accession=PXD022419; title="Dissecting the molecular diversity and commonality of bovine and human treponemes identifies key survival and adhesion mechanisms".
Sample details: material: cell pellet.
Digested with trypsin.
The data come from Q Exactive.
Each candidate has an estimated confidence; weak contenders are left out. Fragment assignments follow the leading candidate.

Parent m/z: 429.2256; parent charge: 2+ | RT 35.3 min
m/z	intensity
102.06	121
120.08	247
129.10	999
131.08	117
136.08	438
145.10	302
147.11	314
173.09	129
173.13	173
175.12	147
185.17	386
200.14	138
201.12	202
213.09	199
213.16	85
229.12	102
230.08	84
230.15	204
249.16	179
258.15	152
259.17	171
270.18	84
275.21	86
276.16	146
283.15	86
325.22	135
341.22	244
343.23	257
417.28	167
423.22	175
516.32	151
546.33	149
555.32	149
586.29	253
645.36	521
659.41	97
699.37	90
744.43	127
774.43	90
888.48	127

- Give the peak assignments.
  {"147.11": "y1 +K", "276.16": "y2 +E", "423.22": "y3 +F", "586.29": "y4 +Y", "699.37": "y5 +I", "129.10": "y1-H2O", "258.15": "y2-H2O", "131.08": "a2", "102.06": "immonium E", "120.08": "immonium F", "136.08": "immonium Y"}

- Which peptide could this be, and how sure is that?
  ASIYFEK
Probability correct: 99%
Other candidates: none close
Probably co-isolated: TKLPDVTANDLEAAKK/4 at m/z 429.24, with b2 230.15, y2 275.21, b3 343.23, y4 417.28, y5 546.33, b5 555.32, y6 659.41, y8 888.48